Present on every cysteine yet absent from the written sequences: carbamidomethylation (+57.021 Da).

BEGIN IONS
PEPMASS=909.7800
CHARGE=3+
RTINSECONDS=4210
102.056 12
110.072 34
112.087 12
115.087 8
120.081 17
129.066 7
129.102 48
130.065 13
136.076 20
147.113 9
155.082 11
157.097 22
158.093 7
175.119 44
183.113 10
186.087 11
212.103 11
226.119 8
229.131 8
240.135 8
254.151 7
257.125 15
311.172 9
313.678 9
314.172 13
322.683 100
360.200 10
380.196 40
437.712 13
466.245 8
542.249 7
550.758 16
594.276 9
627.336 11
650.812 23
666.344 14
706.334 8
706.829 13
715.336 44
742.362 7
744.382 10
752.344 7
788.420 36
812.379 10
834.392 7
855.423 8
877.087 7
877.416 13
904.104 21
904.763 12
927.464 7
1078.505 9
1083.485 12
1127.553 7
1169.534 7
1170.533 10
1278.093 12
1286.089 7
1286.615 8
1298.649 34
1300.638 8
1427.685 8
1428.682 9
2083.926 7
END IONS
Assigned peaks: y1 +R (175.119); y3 +AN (360.200); y5^2+ +QR (322.683); y6^2+ +D (380.196); y7^2+ +D (437.712); y9^2+ +PE (550.758); y10^2+ +S (594.276); y11 +I (1300.638); y11^2+ (650.812); y12^2+ +E (715.336); b2 +VG (157.097); b14 (1298.649); b15 +E (1427.685); b19^2+ (927.464); b21 +DD (2083.926); y1-NH3 (158.093); y5-NH3 (627.336); y5-NH3^2+ (314.172); y6-NH3 (742.362); y9-NH3 (1083.485); y9-NH3^2+ (542.249); y10-H2O (1169.534); y10-NH3 (1170.533); y12-H2O^2+ (706.334); y12-NH3^2+ (706.829); y18-NH3^2+ (1078.505); b7-H2O (466.245); a2 (129.102); parent-NH3^3+ (904.104); internal-GA (129.066); internal-AN (186.087); internal-AAP (240.135); internal-GAGA (257.125); immonium E (102.056); immonium R-NH3 (112.087); immonium F (120.081); b15 13C (1428.682)
Shortlist: {"VGAGAGAAPFREVDEISPEDDQRANR": 0.90}
Calculated monoisotopic mass: 2726.3008 Da | Bonds covered: 10 of 25 | Neutral mass: 2726.318 Da | Order not fixed by the main ion series: V1-G2, A3-D14, P18-E19, Q22-R23, A24-N25

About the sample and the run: Origin (species): Homo sapiens. Digestion enzyme: trypsin. Spectra were acquired by HCD fragmentation.